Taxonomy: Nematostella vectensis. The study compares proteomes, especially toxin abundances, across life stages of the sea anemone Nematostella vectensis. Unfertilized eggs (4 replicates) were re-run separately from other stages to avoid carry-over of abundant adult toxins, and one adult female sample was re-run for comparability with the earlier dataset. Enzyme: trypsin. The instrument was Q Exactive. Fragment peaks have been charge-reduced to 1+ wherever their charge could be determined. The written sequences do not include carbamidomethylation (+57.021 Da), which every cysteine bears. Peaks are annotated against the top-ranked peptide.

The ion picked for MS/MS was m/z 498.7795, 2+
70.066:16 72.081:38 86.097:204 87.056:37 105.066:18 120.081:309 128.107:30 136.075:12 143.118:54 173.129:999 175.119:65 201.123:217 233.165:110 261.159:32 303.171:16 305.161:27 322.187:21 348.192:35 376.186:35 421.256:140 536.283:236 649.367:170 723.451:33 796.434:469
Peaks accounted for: 72.081 immonium V | 86.097 immonium L/I | 120.081 immonium F | 173.129 a2 | 175.119 y1 | 201.123 b2 | 233.165 IF-CO internal | 261.159 IF internal | 305.161 y2-NH3 | 322.187 y2 | 348.192 b3 | 376.186 FLD internal | 421.256 y3 | 536.283 y4 | 649.367 y5 | 796.434 y6
Call: SIFLDVFR [0.99]
Calculated mass: 995.5440 Da; Error: +0.4 ppm; Taxon: Nematostella vectensis; Neutral mass: 995.544 Da; Residues the ladder does not order: S1-I2